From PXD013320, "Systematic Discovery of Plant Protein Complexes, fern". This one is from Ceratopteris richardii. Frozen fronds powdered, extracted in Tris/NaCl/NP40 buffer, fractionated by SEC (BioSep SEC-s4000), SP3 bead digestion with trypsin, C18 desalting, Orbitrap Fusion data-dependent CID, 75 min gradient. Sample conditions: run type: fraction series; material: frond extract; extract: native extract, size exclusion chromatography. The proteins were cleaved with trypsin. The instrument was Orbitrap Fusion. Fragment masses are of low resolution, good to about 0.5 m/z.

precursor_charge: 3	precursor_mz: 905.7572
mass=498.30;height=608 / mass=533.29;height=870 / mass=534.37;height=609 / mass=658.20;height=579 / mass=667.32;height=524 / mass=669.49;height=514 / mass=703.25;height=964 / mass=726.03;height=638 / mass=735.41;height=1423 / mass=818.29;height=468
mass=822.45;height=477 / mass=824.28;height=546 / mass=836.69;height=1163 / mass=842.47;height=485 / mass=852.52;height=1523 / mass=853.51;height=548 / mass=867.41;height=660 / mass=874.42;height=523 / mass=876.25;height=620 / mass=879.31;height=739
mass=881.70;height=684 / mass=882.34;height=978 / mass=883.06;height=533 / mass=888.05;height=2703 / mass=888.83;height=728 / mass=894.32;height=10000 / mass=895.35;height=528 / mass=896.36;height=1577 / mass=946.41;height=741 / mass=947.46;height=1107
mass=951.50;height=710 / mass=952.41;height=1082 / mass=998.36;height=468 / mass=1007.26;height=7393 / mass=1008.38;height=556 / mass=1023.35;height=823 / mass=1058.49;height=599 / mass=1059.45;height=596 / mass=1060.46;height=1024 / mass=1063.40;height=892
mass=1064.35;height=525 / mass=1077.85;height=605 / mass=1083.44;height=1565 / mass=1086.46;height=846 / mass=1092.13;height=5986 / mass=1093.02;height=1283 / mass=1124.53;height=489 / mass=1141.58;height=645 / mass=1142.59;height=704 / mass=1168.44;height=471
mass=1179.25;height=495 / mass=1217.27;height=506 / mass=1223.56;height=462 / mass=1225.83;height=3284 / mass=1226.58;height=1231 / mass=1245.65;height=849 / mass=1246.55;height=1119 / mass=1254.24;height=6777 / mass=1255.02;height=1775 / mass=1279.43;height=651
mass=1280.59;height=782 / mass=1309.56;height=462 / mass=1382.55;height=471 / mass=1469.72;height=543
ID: AHGPAVGLPSEDDMGNSEVGHNALGAGR
Match probability: 90%
Alternatives: -
Elemental formula: C111H175N37O41S
Intensity explained: 49%
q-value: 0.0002
Protein match: phosphoglycerate mutase (2,3-diphosphoglycerate-independent) (KP509_03G047400, A0A8T2V3S1)
Precursor neutral mass: 2714.250 Da
Identified fragments: b6 = 533.29, b8 = 703.25, y15^2+ = 735.41, b17^2+ = 818.29, y26^3+ = 836.69, y9 = 852.52, y9 M+1 = 853.51, y27^3+ = 882.34, b18^2+ = 883.06, y10 = 951.50, b20-NH3^2+ or b20-H2O^2+ = 952.41, y20^2+ = 1007.26, y21^2+ or y11-NH3 = 1063.40, y22-NH3^2+ or y22-H2O^2+ = 1083.44, b22^2+ = 1086.46, y22^2+ = 1092.13, y23^2+ = 1141.58, y25^2+ = 1225.83, b13 = 1246.55, y26^2+ = 1254.24, y15 = 1469.72